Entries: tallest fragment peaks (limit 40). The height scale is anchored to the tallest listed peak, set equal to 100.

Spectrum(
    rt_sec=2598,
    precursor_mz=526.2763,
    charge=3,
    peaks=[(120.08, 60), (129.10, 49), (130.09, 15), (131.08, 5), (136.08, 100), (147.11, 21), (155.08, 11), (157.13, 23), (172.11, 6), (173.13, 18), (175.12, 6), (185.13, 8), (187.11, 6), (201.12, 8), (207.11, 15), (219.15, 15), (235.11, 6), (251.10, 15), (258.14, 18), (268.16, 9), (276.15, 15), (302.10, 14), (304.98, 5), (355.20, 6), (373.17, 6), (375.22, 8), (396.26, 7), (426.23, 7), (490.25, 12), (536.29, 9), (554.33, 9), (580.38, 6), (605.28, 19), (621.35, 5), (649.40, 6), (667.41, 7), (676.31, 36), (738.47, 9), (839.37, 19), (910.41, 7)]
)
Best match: ALKPGLSAYADDVEK (99%)
Theoretical neutral mass: 1575.8144 Da
Explained intensity: 75%
Backbone bonds with an ion: 10 of 14
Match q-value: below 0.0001
Annotation: {"y1 +K": 147.11, "y2 +E": 276.15, "y3 +V": 375.22, "y4 +D": 490.25, "y5 +D": 605.28, "y6 +A": 676.31, "y7 +Y": 839.37, "y8 +A": 910.41, "b2 +AL": 185.13, "b6": 580.38, "b7 +S": 667.41, "y1-H2O": 129.10, "y1-NH3": 130.09, "y2-H2O": 258.14, "b7-H2O": 649.40, "a2": 157.13, "int PG": 155.08, "int LS-CO": 173.13, "int LS": 201.12, "int AY-CO": 207.11, "int AY": 235.11, "int PGL": 268.16, "int ADD": 302.10, "int PGLS": 355.20, "int LKPG": 396.26, "int PGLSA": 426.23, "imm. Y": 136.08}

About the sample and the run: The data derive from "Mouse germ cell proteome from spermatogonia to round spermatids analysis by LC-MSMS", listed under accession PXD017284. The specimen is from Mus musculus. Recorded for this sample: material: male germ cells; fraction: fraction 1. Proteins were cut into peptides with trypsin. Tandem mass spectra were obtained on Q Exactive HF by means of HCD fragmentation.